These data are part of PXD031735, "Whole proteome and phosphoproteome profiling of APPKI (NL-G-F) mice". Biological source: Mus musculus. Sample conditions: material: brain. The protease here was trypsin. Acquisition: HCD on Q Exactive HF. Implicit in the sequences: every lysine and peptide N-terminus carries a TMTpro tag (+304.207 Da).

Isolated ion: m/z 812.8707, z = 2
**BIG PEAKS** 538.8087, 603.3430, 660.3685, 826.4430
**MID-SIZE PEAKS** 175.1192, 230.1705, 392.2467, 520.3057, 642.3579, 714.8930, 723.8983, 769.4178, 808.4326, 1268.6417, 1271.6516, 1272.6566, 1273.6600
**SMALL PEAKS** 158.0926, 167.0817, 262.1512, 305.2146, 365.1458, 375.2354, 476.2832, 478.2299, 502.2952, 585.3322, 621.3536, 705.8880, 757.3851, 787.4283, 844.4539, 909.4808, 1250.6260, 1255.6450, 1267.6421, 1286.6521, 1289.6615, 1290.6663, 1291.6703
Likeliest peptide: SQT[+79.9663]PS[+79.9663]PSTLSR
Assignment confidence: 75%
Lower-ranked matches: SQT[+79.9663]PSPS[+79.9663]TLSR (confidence 15%); SQTPS[+79.9663]PS[+79.9663]TLSR (confidence 5%)
These differ only in where the modification sits.
Organism: Mus musculus
Neutral mass: 1623.727 Da
Assignments, assuming the first: 158.0926: y1-NH3, 175.1192: y1, 262.1512: y2, 305.2146: cleaved tag, 375.2354: y3, 392.2467: b1, 476.2832: y4, 502.2952: b2-H2O, 520.3057: b2, 603.3430: b3-H3PO4, 642.3579: y6-H2O, 660.3685: y6, 826.4430: y8-H3PO4